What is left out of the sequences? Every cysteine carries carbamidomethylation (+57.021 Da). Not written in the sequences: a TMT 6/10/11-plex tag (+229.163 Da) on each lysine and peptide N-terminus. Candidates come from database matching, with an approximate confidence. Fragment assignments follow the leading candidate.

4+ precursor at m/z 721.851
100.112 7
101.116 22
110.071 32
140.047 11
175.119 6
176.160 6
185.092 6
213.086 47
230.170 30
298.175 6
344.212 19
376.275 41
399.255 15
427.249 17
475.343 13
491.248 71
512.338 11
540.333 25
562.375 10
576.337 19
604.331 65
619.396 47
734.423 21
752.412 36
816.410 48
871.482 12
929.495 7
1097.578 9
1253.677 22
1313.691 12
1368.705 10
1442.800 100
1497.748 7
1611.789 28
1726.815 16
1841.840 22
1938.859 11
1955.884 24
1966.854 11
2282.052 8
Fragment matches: [(376.275, "y1 +K"), (475.343, "y2 +V"), (562.375, "y3 +S"), (619.396, "y4 +G"), (734.423, "y5 +D"), (871.482, "y6 +H"), (1097.578, "y8 +PE"), (1253.677, "y9 +R"), (1368.705, "y10 +D"), (1497.748, "y11 +E"), (1611.789, "y12 +N"), (1726.815, "y13 +D"), (1841.840, "y14 +D"), (1955.884, "y15 +N"), (344.212, "b1 +N"), (491.248, "b2 +M[Oxidation]"), (604.331, "b3 +L"), (816.410, "b5 +PD"), (929.495, "b6 +I"), (1938.859, "y15-NH3"), (427.249, "b2-CH4SO"), (540.333, "b3-CH4SO"), (752.412, "b5-CH4SO"), (576.337, "a3"), (185.092, "int(PD-CO)"), (213.086, "int(PD)"), (110.071, "immonium H"), (230.170, "cleaved tag")]
Match: NM[Oxidation]LPDINDDNEDRPEHDGSVK - 0.99
Elemental formula: C113[13C]8H192N32[15N]2O45S
Bonds covered: 18 of 20
From protein: Vacuolar protein sorting-associated protein 35 (NEMVEDRAFT_v1g161846, A7RRD4)
Organism: Nematostella vectensis
Neutral mass: 2883.375 Da

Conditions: The sample was taken from Nematostella vectensis. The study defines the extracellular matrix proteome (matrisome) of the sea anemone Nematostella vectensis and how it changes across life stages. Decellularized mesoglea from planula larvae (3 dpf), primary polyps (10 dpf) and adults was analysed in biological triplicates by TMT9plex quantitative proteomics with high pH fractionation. Experimental condition: material: decellularized mesoglea (extracellular matrix). Proteolysis: trypsin. Tandem mass spectra were obtained on Q Exactive.